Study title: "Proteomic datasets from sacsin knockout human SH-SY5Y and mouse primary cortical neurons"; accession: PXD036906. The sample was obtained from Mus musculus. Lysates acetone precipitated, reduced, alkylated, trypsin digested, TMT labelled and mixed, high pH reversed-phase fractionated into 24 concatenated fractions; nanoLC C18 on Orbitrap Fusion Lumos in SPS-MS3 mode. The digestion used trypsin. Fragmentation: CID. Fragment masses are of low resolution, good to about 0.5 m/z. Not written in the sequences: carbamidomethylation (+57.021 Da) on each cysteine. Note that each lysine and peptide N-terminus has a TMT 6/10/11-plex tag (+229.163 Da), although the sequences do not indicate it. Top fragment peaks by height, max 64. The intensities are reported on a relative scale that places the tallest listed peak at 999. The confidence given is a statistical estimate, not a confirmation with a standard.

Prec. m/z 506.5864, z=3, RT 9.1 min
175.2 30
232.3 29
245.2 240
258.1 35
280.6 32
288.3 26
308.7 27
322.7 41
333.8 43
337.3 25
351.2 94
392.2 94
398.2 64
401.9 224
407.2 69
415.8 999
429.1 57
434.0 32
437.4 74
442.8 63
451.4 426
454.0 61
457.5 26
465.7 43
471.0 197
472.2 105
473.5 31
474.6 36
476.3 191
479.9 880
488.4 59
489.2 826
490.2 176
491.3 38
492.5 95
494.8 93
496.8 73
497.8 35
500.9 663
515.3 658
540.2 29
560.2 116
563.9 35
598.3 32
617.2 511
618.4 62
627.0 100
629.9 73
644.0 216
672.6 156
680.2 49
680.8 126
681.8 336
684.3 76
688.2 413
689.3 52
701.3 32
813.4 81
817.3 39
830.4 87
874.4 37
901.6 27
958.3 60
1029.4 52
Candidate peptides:
1. RGGGSGEAGAPCGR (prob. 99%)
Mods: only the fixed ones
Monoisotopic mass: 1516.7368 Da
Intensity explained: 73%
Bonds covered: 9 of 13
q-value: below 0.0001
Precursor neutral mass: 1516.737 Da
Order taken from the database: R1-S5
Interpreted peaks: 415.8 (b7^2+); 479.9 (b9^2+); 489.2 (y4); 500.9 (parent-18^3+); 515.3 (b10^2+); 617.2 (y6); 451.4 (b8^2+); 688.2 (y7); 245.2 (y4^2+); 644.0 (b12^2+); 490.2 (y4 M+1); 672.6 (b13^2+); 560.2 (y5); 392.2 (y3); 351.2 (b6^2+); 830.4 (b7); 813.4 (b7-17); 684.3 (b6-17); 618.4 (y6 M+1); 689.3 (y7 M+1); 322.7 (b5^2+); 817.3 (y8); 874.4 (y9); 563.9 (b11^2+); 701.3 (b6); 280.6 (y5^2+); 175.2 (y1); 540.2 (b4-17); 901.6 (b8)